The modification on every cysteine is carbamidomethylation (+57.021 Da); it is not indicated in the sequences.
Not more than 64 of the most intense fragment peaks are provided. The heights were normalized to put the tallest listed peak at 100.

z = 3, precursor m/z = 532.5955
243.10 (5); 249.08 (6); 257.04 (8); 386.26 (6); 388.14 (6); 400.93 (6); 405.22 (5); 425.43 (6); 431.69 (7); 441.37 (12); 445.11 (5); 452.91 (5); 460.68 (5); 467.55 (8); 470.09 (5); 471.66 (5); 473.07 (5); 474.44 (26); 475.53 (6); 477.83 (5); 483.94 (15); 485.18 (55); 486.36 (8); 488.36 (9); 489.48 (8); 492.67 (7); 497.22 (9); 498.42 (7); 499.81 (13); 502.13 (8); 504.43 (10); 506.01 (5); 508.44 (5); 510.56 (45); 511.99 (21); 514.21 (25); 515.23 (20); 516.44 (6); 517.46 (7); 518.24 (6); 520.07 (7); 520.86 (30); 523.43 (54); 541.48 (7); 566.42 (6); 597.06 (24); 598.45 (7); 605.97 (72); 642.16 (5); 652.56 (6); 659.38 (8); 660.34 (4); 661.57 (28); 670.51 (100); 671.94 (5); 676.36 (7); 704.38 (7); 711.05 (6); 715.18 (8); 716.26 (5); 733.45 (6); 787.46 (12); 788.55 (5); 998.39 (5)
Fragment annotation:
y3 +IKK: 388.14
y4 +P: 485.18
y5 +I: 598.45
y8²⁺ +HAC: 483.94
y9²⁺ +D: 541.48
y10²⁺ +E: 605.97
y11²⁺ +E: 670.51
b2 +[+27.9949]-DL: 257.04
b3 +E: 386.26
b8: 998.39
b8²⁺: 499.81
b4-H2O: 497.22
b11²⁺ or y11-H2O²⁺: 661.57
y4 13C: 486.36
Plausible peptides: {"[+27.9949]-DLEEDHACIPIKK": "80%", "other": "20%"}
Observed mass: 1594.765 Da

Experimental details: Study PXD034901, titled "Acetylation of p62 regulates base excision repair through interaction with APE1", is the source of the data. The sample was sourced from Homo sapiens. Conditions of this sample: material: cells; genotype: Flag-p62 K264Q (acetylation-mimic) expression; treatment: pull-down bait Flag-p62-K264Q; extract: Flag-M2 affinity purification. Protein cleavage by trypsin. Tandem mass spectra were obtained on LTQ Orbitrap Elite by means of CID fragmentation. The fragment scans are low resolution (about ±0.5 m/z).